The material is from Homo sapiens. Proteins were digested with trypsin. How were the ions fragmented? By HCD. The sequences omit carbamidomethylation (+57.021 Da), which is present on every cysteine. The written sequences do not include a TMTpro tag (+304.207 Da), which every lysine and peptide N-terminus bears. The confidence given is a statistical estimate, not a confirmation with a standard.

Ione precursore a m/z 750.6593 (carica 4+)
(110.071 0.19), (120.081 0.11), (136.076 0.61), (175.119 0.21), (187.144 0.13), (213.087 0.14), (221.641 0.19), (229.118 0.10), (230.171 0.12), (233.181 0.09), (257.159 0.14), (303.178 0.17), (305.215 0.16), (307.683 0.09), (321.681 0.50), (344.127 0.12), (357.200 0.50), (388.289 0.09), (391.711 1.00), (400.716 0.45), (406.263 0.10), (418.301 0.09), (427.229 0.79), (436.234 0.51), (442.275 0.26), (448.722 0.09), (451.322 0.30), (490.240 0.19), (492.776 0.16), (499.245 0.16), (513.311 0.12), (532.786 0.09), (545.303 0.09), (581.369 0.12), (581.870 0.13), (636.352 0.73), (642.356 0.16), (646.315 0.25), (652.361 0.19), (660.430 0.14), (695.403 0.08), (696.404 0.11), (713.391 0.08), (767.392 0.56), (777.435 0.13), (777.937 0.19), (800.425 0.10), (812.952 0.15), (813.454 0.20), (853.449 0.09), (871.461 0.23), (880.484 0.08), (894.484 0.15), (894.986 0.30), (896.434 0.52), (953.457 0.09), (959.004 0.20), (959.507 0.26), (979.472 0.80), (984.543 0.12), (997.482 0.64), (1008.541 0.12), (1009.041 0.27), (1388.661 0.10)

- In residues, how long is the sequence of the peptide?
  21 residues in total.

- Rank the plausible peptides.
  HAEASAIVEYAYNDKAILEQR
ID confidence: near certain
Also possible: nothing close

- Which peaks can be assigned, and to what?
  175.119,y(1)
303.178,y(2)
545.303,y(4)
581.369,y(7)²⁺
777.435,y(10)²⁺
812.952,y(11)²⁺
894.484,y(12)²⁺
959.004,y(13)²⁺
1008.541,y(14)²⁺
853.449,y(20)³⁺
442.275,b(1)
221.641,b(1)²⁺
513.311,b(2)
257.159,b(2)²⁺
642.356,b(3)
321.681,b(3)²⁺
713.391,b(4)
357.200,b(4)²⁺
800.425,b(5)
400.716,b(5)²⁺
871.461,b(6)
436.234,b(6)²⁺
984.543,b(7)
492.776,b(7)²⁺
391.711,b(5)-H2O²⁺
427.229,b(6)-H2O²⁺
229.118,internal VE
110.071,immonium H
136.076,immonium Y
305.215,intact tag
581.870,y(7)²⁺ 13C
777.937,y(10)²⁺ 13C
813.454,y(11)²⁺ 13C
894.986,y(12)²⁺ 13C
959.507,y(13)²⁺ 13C
1009.041,y(14)²⁺ 13C

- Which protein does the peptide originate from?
  Pumilio homolog 3 (PUM3, Q15397), residues 248 to 268.

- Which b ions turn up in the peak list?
  b1, b2, b3, b4, b5, b6 and b7.

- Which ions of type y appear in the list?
  y1, y2, y4, y7, y10, y11, y12, y13, y14 and y20.

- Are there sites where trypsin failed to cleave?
  Missed after K15; count 1.